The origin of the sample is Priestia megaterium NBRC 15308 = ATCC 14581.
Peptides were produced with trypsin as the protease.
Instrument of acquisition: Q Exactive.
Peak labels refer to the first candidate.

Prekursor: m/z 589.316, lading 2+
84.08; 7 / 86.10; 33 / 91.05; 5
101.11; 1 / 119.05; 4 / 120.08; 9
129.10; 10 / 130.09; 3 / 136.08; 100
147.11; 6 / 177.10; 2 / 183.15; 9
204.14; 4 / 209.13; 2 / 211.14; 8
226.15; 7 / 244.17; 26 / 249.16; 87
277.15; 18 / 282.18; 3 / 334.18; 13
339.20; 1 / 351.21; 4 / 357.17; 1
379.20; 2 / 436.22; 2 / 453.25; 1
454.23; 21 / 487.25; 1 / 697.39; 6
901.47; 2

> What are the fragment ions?
y1 +K (147.11), y2 +P (244.17), y5 +AGD (487.25), y7 +PL (697.39), y9 +GF (901.47), b2 +YI (277.15), b3 +G (334.18), y1-H2O (129.10), y1-NH3 (130.09), y2-H2O (226.15), a2 (249.16), PL-CO internal (183.15), PL internal (211.14), PLA internal (282.18), PLAG internal (339.20), LAGD internal (357.17), PLAGD internal (454.23), imm K-NH3 (84.08), imm L/I (86.10), imm K (101.11), imm F (120.08), imm Y (136.08)

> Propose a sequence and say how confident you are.
YIGFPLAGDPK
Assignment confidence: 0.99

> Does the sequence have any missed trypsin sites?
The peptide contains none.